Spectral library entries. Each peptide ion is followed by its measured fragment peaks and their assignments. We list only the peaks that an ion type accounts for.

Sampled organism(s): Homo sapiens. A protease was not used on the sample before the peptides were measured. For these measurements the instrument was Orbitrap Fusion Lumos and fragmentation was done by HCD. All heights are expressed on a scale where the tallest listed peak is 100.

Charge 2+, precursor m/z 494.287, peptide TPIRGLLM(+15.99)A
751.4825[100%] "b7"
462.2881[65%] "prec-64^2"
237.0903[36%] "y2"
638.3986[30%] "b6"
723.4877[25%] "a7"
376.2448[19%] "b7^2"
411.7633[19%] "y8-64^2"
173.0920[18%] "y2-64"
443.7621[17%] "y8^2"
789.4660[16%] "y7"
650.4353[13%] "internal-PIRGLL"
610.4037[13%] "a6"
171.1128[10%] "a2"
367.2399[10%] "b7-18^2"
886.5180[9%] "y8"
676.3804[8%] "y6"
350.1744[7%] "y3"
449.7621[7%] "b8^2"
199.1076[7%] "b2"
468.2922[7%] "b4"
261.1268[6%] "internal-LM(+15.99)"
725.4672[6%] "y7-64"
319.7024[6%] "b6^2"
822.5223[6%] "y8-64"
219.0796[5%] "y2-18"
898.5154[4%] "b8"
537.3494[4%] "internal-PIRGL"
733.4726[3%] "b7-18"
612.3817[3%] "y6-64"
286.1763[3%] "y3-64"
Conf.: 0.99

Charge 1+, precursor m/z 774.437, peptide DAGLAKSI
357.1765[100%] "b4"
244.0926[90%] "b3"
347.2285[63%] "y3"
643.3406[63%] "b7"
428.2133[58%] "b5"
329.1814[51%] "a4"
418.2648[32%] "y4"
400.2188[29%] "a5"
242.1498[24%] "internal-AGL"
187.0713[17%] "b2"
159.0764[12%] "a2"
410.2037[12%] "b5-18"
625.3300[12%] "b7-18"
756.4263[11%] "prec-18"
556.3093[11%] "b6"
201.1234[9%] "y2-18"
659.4109[9%] "y7"
400.2538[8%] "y4-18"
339.1659[8%] "b4-18"
329.2192[8%] "y3-18"
Conf.: 0.99

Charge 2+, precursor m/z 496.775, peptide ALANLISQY
182.0812[100%] "y1"
157.1336[77%] "a2"
483.2931[68%] "b5"
136.0757[64%] "Imm-Y"
299.1715[58%] "internal-LAN"
380.1452[54%] "y3-17"
293.1132[51%] "y2-17"
185.1284[49%] "b2"
466.2665[38%] "b5-17"
370.2085[38%] "b4"
397.1721[32%] "y3"
412.2565[32%] "internal-LANL"
292.1287[31%] "y2-18"
455.2975[26%] "a5"
341.2194[17%] "internal-NLI"
310.1403[17%] "y2"
579.3502[16%] "b6-17"
353.1806[16%] "b4-17"
596.3785[13%] "b6"
256.1658[10%] "b3"
568.3840[8%] "a6"
Conf.: 0.99